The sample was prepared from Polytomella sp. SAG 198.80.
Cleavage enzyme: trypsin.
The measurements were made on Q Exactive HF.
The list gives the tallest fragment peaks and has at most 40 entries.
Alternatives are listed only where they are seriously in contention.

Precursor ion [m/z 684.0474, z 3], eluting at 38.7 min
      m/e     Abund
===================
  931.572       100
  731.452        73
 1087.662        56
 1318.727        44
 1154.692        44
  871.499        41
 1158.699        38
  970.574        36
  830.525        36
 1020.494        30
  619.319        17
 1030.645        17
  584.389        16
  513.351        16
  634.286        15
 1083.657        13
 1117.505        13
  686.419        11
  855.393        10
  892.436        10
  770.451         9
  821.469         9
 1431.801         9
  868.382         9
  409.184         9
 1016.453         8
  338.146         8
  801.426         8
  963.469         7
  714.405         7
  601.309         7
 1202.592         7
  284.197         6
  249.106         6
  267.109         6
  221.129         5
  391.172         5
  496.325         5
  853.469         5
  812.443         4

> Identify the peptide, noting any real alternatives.
EHAAPLLC[+57.0215]AGVTVFAPLKR 0.99

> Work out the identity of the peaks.
y4 = 513.351; y5 = 584.389; y6 = 731.452; y7 = 830.525; y8 = 931.572; y9 = 1030.645; y10 = 1087.662; y11 = 1158.699; y12 = 1318.727; y13 = 1431.801; b2 = 267.109; b3 = 338.146; b4 = 409.184; b6 = 619.319; b8 = 892.436; b9 = 963.469; b10 = 1020.494; y4-NH3 = 496.325; b4-H2O = 391.172; b6-H2O = 601.309; b12-H2O = 1202.592

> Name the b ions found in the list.
b2, b3, b4, b6, b8, b9 and b10.

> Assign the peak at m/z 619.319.
Ion b6 is the peak at m/z 619.319: the first 6 residues (EHAAPL), charge 1+.

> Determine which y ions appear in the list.
y4, y5, y6, y7, y8, y9, y10, y11, y12 and y13.

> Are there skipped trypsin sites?
After K18; 1 in total.